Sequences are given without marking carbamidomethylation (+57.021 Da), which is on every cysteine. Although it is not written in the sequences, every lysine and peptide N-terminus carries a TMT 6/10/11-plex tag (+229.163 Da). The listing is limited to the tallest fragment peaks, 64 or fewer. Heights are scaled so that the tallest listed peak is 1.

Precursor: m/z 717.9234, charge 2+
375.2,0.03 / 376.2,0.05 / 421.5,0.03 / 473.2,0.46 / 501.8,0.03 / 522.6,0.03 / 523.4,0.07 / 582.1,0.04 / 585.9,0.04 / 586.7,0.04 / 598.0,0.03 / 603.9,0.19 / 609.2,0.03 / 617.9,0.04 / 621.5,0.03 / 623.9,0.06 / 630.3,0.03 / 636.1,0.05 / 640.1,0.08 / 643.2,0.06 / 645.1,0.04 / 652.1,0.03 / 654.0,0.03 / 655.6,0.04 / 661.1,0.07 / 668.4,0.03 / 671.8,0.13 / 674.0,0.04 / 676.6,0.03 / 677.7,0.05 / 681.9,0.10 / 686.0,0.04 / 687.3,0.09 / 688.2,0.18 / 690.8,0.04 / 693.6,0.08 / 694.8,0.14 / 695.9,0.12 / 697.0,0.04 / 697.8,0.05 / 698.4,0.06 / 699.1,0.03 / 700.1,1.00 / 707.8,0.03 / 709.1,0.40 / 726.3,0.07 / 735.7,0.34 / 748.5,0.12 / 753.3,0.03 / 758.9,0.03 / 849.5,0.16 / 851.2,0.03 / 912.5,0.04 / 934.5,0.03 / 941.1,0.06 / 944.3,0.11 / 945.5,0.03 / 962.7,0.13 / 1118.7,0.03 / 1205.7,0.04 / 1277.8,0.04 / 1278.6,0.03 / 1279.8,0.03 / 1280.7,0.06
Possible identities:
  SSCLATIPK, 0.99
Chemical formula: C57[13C]8H113N13[15N]2O18S
Theoretical neutral mass: 1433.8318 Da
Mass error: +0.3 ppm
Intensity explained: 24%
Bonds covered: 4 of 8
Protein match: Lethal(2) giant larvae protein homolog SRO7 (SRO7, Q12038)
Measured neutral mass: 1433.832 Da
Residues the ladder does not order: S2-A5, P8-K9
Annotated peaks: y2 (473.2), parent-18^2 (709.1), b6 (849.5), b7 (962.7), b5 (748.5), y4 (687.3), y8 (1118.7)

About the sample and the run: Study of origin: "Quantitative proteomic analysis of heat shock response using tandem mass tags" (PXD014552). Biological source: Saccharomyces cerevisiae. Yeast proteome changes during the heat shock response were quantified with TMT 2-plex labelling to assess the precision of peptide-level quantitation using multinotch MS3. Each labelled mix combines two conditions, was fractionated by basic-pH reversed-phase chromatography, and was analysed as a series of fractions; three such experiments were run. Sample details: run type: fraction series; method: TMT 2-plex, multinotch SPS-MS3, Orbitrap Fusion; fraction: super-fraction 9. Expect fragment mass errors of up to 0.5 m/z.